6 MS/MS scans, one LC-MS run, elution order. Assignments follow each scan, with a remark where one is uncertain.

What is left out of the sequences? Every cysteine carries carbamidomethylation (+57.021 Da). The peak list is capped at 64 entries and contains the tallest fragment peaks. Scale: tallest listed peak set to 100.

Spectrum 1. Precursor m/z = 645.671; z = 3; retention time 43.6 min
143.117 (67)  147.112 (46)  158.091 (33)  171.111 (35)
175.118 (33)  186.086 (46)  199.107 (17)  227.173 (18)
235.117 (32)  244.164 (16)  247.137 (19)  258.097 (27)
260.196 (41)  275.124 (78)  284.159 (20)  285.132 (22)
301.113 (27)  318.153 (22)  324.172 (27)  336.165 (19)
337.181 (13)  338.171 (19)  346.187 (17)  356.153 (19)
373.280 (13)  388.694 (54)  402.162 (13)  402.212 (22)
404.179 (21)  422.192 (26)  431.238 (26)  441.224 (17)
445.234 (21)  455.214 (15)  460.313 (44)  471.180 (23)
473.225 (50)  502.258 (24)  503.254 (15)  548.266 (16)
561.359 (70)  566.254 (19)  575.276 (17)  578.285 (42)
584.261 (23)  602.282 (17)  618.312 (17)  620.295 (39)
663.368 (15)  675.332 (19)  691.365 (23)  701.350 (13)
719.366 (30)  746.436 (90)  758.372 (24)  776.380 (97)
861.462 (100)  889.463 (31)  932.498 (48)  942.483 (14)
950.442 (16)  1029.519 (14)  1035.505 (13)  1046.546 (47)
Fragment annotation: y1 147.11; y2 260.20; y3 373.28; y4 460.31; y5 561.36; y7 746.44; y8 861.46; y8^2+ 431.24; y9 932.50; y10 1046.55; b2 199.11; b3 336.17; b4 473.23; b5 620.30; b6 719.37; b7 776.38; b7^2+ 388.69; b8 889.46; b8^2+ 445.23; b9^2+ 502.26; y10-NH3 1029.52; b3-H2O 318.15; b4-H2O 455.21; b5-H2O 602.28; b6-H2O 701.35; b7-H2O 758.37; a2 171.11; a6 691.37; int. NA-CO 158.09; int. NA 186.09; int. II 227.17; int. PH 235.12; int. HH 275.12; int. HF 285.13; int. NAD 301.11; int. DGQT 402.16; int. HHF 422.19; int. HFVG 441.22; int. PHHFV 618.31; int. PHHFVG 675.33
Likeliest peptide: TPHHFVGINADGQTSIIK
Est. probability: 99%

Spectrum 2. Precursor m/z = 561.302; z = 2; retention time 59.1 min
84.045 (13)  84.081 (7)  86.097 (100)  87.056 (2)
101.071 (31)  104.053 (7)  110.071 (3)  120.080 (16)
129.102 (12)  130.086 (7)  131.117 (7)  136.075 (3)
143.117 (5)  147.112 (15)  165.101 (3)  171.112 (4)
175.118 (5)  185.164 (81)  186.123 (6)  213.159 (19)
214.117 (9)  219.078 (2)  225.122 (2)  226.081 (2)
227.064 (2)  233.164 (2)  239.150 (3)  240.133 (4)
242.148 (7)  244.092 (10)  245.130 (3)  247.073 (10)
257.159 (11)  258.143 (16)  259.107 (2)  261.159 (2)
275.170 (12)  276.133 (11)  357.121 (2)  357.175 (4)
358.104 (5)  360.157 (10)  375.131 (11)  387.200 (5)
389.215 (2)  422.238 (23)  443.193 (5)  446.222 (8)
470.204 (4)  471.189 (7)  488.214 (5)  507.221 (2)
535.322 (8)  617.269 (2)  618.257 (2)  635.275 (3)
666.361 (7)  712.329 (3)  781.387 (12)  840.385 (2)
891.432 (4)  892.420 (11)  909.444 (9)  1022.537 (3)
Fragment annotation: y1 147.11; y2 275.17; y3 422.24; y4 535.32; y5 666.36; y6 781.39; y7 909.44; y8 1022.54; b2 213.16; y1-H2O 129.10; y1-NH3 130.09; y2-H2O 257.16; y2-NH3 258.14; y7-H2O 891.43; y7-NH3 892.42; y7-H2O^2+ 446.22; a2 185.16; int. DM-CO 219.08; int. LF-CO 233.16; int. LQ 242.15; int. QD 244.09; int. ML 245.13; int. DM 247.07; int. LF 261.16; int. FQ 276.13; int. LQD 357.18; int. DML 360.16; int. QDM 375.13; int. LFQ 389.22; int. LQDM 488.21; int. DMLF 507.22; immonium Q-NH3 84.05; immonium K-NH3 84.08; immonium L/I 86.10; immonium Q 101.07; immonium M 104.05; immonium F 120.08
Likeliest peptide: VLQDMLFQK
Est. probability: 99%

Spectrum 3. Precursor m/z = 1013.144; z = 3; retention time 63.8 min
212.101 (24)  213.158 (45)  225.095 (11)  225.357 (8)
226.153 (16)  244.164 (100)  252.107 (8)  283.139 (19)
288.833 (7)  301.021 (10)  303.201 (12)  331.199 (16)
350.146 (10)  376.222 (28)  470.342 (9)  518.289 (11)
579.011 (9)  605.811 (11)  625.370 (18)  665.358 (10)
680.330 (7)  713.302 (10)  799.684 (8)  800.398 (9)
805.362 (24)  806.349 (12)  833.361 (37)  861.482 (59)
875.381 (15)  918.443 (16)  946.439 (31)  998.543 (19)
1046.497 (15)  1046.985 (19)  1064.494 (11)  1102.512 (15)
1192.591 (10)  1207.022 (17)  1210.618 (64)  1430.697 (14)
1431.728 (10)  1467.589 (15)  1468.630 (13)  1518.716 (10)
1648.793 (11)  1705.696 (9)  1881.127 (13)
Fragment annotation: y2 244.16; y6 625.37; y19^2+ 1046.50; b8 833.36; b9 946.44; b22^2+ 1207.02; y2-H2O 226.15; y10-NH3 1102.51; a8 805.36; a9 918.44; int. GGH 252.11; int. PNA 283.14
Likeliest peptide: AAYEFGGHIPGAVHSTWHEYSDPNAVPK
Est. probability: 60%

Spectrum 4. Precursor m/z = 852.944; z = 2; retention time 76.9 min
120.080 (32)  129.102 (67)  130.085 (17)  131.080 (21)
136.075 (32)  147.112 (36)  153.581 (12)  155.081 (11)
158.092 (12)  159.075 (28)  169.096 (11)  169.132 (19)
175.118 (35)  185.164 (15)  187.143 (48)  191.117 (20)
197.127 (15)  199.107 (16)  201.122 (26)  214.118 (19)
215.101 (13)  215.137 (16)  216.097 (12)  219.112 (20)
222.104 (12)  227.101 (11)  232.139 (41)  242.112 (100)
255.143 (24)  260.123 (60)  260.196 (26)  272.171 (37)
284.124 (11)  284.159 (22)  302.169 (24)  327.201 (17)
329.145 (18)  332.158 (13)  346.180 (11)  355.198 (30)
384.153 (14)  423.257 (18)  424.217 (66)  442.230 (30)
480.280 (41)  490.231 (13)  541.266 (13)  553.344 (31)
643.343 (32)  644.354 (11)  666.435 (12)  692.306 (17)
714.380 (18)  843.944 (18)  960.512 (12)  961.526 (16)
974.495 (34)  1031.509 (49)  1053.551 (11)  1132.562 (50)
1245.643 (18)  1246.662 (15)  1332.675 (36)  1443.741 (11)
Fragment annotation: y1 147.11; y2 260.20; y3 423.26; y4 480.28; y5 643.34; y6 714.38; y8 974.50; y9 1031.51; y10 1132.56; y11 1245.64; y12 1332.68; b2 159.08; b3 260.12; y1-H2O 129.10; y1-NH3 130.09; b3-H2O 242.11; b4-H2O 355.20; b5-H2O 442.23; a2 131.08; precursor-H2O^2+ 843.94; int. GP 155.08; int. TI-CO 187.14; int. TI-H2O 197.13; int. IS 201.12; int. TI 215.14; int. TIS-H2O 284.16; int. TIS 302.17; int. PYA 332.16; int. YGY 384.15; immonium Y 136.08
Likeliest peptide: SATISITGPYAYGYLK
Est. probability: 99%

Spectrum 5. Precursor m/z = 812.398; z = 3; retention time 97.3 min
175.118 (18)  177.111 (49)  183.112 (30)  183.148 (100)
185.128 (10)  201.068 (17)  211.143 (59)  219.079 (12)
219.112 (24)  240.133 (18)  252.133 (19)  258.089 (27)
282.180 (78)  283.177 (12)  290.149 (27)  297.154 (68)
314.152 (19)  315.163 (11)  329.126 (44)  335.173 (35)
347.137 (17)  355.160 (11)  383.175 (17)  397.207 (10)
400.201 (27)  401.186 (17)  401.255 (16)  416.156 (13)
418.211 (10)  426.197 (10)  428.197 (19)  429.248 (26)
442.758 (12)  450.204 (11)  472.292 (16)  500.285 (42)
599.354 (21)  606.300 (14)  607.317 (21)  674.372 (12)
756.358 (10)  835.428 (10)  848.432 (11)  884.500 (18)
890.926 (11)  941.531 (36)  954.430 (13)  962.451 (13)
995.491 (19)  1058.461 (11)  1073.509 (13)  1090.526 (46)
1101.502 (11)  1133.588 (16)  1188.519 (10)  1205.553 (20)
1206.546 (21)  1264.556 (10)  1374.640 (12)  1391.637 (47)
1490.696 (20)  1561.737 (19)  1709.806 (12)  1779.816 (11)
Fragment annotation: y6 674.37; y8 884.50; y8^2+ 442.76; y9 941.53; b3 416.16; b8 954.43; b9 1101.50; b10 1264.56; a9 1073.51
Likeliest peptide: YDHLPEQAFYMVGPIEEVVAK
Est. probability: 90%

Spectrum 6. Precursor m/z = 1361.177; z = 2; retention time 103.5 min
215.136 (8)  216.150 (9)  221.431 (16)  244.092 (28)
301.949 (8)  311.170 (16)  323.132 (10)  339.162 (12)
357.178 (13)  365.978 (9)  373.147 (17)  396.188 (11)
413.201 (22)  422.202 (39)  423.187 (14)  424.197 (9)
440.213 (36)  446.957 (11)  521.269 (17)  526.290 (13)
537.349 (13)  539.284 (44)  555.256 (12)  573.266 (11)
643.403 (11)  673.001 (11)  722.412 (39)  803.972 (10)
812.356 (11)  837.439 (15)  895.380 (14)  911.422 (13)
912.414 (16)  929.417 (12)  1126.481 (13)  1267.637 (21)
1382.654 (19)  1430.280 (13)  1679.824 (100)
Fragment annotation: y6 722.41; y7 837.44; y11 1267.64; y12 1382.65; y15 1679.82; b2 244.09; b3 357.18; b3-H2O 339.16; b4-H2O 440.21; b5-H2O 539.28; b8-H2O 911.42; b8-NH3 912.41; int. ADW 373.15; int. PTVD 413.20
Likeliest peptide: ENLTVADWIPTVDISETDGEYLIK
Est. probability: 90%

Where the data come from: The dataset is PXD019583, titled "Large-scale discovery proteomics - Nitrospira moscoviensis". The sample under study is from Nitrospira moscoviensis. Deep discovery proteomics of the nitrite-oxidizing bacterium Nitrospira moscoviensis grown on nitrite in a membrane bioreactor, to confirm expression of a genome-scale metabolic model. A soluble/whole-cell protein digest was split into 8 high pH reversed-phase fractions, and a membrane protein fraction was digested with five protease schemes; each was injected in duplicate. The sample: run type: fraction series; strain: M-1; genome: NZ_CP011801.1; material: cells; medium: NOB mineral salts medium with nitrite; setting: membrane bioreactor, steady state; extract: soluble protein fraction, high pH reversed-phase fractionated; fraction: high pH fraction 6. Proteins were digested with trypsin. Instrument | Q Exactive.